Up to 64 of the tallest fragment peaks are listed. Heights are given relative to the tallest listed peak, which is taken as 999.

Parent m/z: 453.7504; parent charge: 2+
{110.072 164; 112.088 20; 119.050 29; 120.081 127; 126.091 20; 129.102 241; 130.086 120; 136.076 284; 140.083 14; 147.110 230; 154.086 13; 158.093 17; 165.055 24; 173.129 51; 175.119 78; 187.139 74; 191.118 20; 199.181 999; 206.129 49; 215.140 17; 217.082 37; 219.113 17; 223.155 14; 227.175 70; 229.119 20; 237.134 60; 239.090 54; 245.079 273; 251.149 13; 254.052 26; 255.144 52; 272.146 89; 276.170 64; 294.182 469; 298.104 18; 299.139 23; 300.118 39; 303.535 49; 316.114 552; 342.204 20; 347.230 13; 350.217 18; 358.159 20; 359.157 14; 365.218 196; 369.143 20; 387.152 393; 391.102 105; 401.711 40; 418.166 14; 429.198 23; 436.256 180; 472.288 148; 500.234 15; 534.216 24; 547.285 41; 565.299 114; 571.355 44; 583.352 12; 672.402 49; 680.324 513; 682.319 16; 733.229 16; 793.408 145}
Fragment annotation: immonium F = 120.081 | y1-H2O = 129.102 | y1-NH3 = 130.086 | y1 = 147.110 | int(AF-CO) = 191.118 | a2 = 199.181 | int(DE-CO) = 217.082 | int(AF) = 219.113 | b2 = 227.175 | int(ID) = 229.119 | int(DE) = 245.079 | y2-H2O = 276.170 | y2 = 294.182 | int(DEA-H2O) = 298.104 | int(DEA) = 316.114 | b3 = 342.204 | int(IDE) = 358.159 | y3 = 365.218 | int(DEAA) = 387.152 | int(IDEA) = 429.198 | y4 = 436.256 | y5-H2O = 547.285 | y5 = 565.299 | y6 = 680.324 | y7 = 793.408
Best match: LIDEAAFK
Confidence in the match: confident, 99%
Not ruled out: -
PTMs: none
Molecular formula: C42H67N9O13
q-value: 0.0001
From protein: DNA polymerase sliding clamp (pcn, O73947)
Protein positions: 23-30
Neutral mass: 905.486 Da

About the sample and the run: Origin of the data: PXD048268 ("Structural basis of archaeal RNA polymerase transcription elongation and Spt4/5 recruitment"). Sample: Pyrococcus furiosus. Structure-function study of archaeal RNA polymerase and Spt4/5 in Pyrococcus furiosus. Affinity purification-mass spectrometry compared His-tagged RNA polymerase (rpoD-tagged strain) pulldowns with a His-tag-only control strain to identify interacting proteins, four replicates each. The sample: material: His-tag affinity eluate from cell lysate; genotype: His-tagged rpoD (RNA polymerase subunit D); treatment: pulldown bait: His-tagged RNA polymerase; time: 12 hours growth; medium: half-strength SME with yeast extract, peptone, pyruvate; setting: 95 °C, anaerobic. Proteins were proteolysed with trypsin. For these measurements the instrument was Q Exactive HF.